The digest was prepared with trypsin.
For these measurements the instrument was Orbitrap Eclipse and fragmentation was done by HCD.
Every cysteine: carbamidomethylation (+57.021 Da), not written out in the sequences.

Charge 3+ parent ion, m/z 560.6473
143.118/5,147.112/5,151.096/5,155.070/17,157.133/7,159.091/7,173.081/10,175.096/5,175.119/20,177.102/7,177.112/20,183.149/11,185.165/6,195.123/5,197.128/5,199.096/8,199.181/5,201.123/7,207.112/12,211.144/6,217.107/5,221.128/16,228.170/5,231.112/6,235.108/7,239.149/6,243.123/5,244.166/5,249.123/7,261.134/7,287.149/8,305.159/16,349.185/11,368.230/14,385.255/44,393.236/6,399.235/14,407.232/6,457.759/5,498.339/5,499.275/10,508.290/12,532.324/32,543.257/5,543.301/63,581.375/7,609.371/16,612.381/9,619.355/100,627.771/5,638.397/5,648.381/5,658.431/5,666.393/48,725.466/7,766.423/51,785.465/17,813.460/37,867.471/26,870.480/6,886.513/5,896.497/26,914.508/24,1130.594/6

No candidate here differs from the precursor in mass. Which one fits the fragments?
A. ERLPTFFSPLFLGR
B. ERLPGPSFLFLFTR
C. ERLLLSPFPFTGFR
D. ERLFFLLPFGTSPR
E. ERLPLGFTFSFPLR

Option: E; peptide: ERLPLGFTFSFPLR.

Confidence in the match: very high
Marked peaks: 175.12 [y1], 183.15 [LP-CO internal], 207.11 [FS-CO internal], 211.14 [LP internal], 221.13 [FT-CO internal], 231.11 [FT-H2O internal], 235.11 [FS internal], 249.12 [FT internal], 368.23 [y3-NH3], 385.26 [y3], 399.24 [b3], 407.23 [b7++], 457.76 [b8++], 532.32 [y4], 581.38 [a5], 609.37 [b5], 619.36 [y5], 638.40 [a6], 648.38 [b6-H2O], 666.39 [b6], 766.42 [y6], 785.47 [a7], 813.46 [b7], 867.47 [y7], 886.51 [a8], 896.50 [b8-H2O], 914.51 [b8], 1130.59 [b10-H2O]